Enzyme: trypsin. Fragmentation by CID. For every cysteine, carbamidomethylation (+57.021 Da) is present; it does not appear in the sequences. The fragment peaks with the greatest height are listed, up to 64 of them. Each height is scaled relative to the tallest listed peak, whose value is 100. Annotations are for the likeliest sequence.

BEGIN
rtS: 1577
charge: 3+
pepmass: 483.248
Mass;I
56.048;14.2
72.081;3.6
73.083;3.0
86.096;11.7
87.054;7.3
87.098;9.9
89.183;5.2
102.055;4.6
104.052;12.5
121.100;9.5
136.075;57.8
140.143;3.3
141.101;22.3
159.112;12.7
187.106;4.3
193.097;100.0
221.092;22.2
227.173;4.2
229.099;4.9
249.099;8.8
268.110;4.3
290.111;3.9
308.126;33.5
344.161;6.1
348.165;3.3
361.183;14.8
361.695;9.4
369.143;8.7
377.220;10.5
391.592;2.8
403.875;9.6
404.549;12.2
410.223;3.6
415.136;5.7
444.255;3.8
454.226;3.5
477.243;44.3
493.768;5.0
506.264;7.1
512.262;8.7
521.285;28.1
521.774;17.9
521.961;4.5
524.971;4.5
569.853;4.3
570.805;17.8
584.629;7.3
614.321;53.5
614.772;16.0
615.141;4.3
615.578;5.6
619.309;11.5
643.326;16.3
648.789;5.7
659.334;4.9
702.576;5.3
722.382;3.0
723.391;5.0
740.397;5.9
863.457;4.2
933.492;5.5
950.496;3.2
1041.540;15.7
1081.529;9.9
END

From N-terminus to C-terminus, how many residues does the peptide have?
It contains 13 residues.

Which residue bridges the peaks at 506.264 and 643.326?
The match is histidine (H): gap 137.062, residue mass 137.059.

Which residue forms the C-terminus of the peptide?
Lysine, K.

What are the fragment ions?
- immonium V, 72.081
- immonium L/I, 86.096
- immonium E, 102.055
- immonium M, 104.052
- immonium Y, 136.075
- internal-SV-CO, 159.112
- internal-SV, 187.106
- a(2), 193.097
- b(2), 221.092
- internal-LL, 227.173
- b(3)-H2O, 290.111
- b(3), 308.126
- y(3), 377.220
- prec-H2O+++, 477.243
- y(4), 506.264
- y(9)-H2O++, 512.262
- y(10)++, 570.805
- y(11)++, 614.321
- y(5), 643.326
- y(9), 1041.540

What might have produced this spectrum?
GYSVGDLLHEVMK
Certainty: near certain

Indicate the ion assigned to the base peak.
For m/z 193.097, the assignment is a(2): the first 2 residues (GY), charge 1+, minus CO.